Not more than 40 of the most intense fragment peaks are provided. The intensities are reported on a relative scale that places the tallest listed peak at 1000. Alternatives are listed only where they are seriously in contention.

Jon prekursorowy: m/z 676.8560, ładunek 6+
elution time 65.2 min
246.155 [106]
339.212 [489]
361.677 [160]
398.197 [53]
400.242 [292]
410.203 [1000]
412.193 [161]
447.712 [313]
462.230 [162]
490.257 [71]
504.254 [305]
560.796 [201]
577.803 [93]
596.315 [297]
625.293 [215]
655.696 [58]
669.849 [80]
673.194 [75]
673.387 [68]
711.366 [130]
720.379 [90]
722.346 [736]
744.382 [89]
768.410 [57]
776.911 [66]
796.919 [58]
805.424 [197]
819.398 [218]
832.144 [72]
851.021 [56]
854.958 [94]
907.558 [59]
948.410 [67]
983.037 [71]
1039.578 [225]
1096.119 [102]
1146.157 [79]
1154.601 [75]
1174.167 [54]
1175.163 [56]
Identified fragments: 246.155 y2; 462.230 y4; 625.293 y5; 722.346 y6; 361.677 y6++; 819.398 y7; 410.203 y7++; 412.193 b7++; 447.712 b8++; 504.254 b9++; 560.796 b10++; 596.315 b11++; 669.849 b12++; 720.379 b13++; 776.911 b14++; 805.424 b15++; 854.958 b16++; 983.037 b18++; 655.696 b18+++; 1039.578 b19++; 1096.119 b20++; 1174.167 b22++; 711.366 b13-H2O++; 796.919 b15-NH3++
Best hit: NGQTREHALLAFTLGVKQLIVGVNKMDSSEPPYSEAR
Posterior probability: 99%
Modified residues: none
Calculated monoisotopic mass: 4055.0898 Da
Mass error: +0.6 ppm
Intensity explained: 74%
Cleavages seen: 19 of 36
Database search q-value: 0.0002
Protein's organism: Drosophila melanogaster
Stretches of unproven order: N1-H7, K17-Q18, V21-G22, V23-E30, S34-E35, A36-R37

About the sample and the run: Biological source: Drosophila melanogaster. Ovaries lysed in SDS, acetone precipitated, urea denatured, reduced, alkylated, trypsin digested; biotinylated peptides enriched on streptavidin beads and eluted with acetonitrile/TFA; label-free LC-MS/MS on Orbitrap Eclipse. enzyme=trypsin. The instrument in this experiment was Orbitrap Eclipse; ions were fragmented by HCD.